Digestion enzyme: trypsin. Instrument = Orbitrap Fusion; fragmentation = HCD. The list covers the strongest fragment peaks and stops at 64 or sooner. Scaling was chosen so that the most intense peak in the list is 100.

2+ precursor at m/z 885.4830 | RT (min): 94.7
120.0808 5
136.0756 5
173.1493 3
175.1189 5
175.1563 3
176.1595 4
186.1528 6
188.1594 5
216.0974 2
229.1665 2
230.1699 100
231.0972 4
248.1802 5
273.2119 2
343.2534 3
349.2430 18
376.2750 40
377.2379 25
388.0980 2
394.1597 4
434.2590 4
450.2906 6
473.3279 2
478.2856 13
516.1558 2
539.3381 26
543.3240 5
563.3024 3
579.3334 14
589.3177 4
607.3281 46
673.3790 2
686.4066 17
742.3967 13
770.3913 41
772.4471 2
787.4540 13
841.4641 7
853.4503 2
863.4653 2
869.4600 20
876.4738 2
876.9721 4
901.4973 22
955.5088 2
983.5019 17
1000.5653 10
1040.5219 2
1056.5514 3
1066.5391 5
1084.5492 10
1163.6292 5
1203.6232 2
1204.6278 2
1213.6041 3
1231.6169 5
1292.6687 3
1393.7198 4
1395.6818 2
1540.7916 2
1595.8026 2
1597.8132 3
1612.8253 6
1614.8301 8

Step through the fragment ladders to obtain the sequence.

The precursor, m/z 885.4830 with charge state 2+, has neutral mass 1768.951 Da.

Start at 19.018 (water plus a proton) and follow the y series from the C-terminus:
y1 376.2750: +357.2572 = K(+229.16)
y2 539.3381: +163.0631 = Y
y3 686.4066: +147.0685 = F
y4 787.4540: +101.0474 = T
y5 901.4973: +114.0433 = N
y6 1000.5653: +99.0680 = V
y7 1163.6292: +163.0639 = Y
y8 1292.6687: +129.0395 = E
y9 1393.7198: +101.0511 = T
MH+ - last y ion: 376.24 = F with the terminal +229.16

b ladder, read from the N-terminal end, beginning with a proton (1.007):
b1 377.2379: +376.2306 = F with the terminal +229.16
b2 478.2856: +101.0477 = T
b3 607.3281: +129.0425 = E
b4 770.3913: +163.0632 = Y
b5 869.4600: +99.0687 = V
b6 983.5019: +114.0419 = N
b7 1084.5492: +101.0473 = T
b8 1231.6169: +147.0677 = F
Gap from the last b ion to MH+ - H2O: 520.33 = a gap that fits K(+229.16) + Y (order open)

For the matched peptide, (tmt)-FTEYVNTFYK(tmt), the calculated mass is 1768.944 Da.

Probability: 99%
Ion assignments: tag ion at 230.1699 | b3 at 607.3281 | b4 at 770.3913 | y1 at 376.2750 | y2 at 539.3381 | b1 at 377.2379 | y5 at 901.4973 | b5 at 869.4600 | a1 at 349.2430 | y3 at 686.4066 | b6 at 983.5019 | a3 at 579.3334 | b2 at 478.2856 | a4 at 742.3967 | y4 at 787.4540 | b7 at 1084.5492 | y6 at 1000.5653 | a5 at 841.4641 | a2 at 450.2906 | b8 at 1231.6169 | y7 at 1163.6292 | b7-H2O at 1066.5391 | immonium F at 120.0808 | immonium Y at 136.0756 | parent-NH3++ at 876.9721 | int(TEY) at 394.1597 | y9 at 1393.7198 | b3-H2O at 589.3177 | int(TE) at 231.0972 | y8 at 1292.6687 | b8-H2O at 1213.6041 | a7 at 1056.5514 | parent-H2O++ at 876.4738 | a8 13C at 1204.6278 | int(NT) at 216.0974 | a6 at 955.5088 | a8 at 1203.6232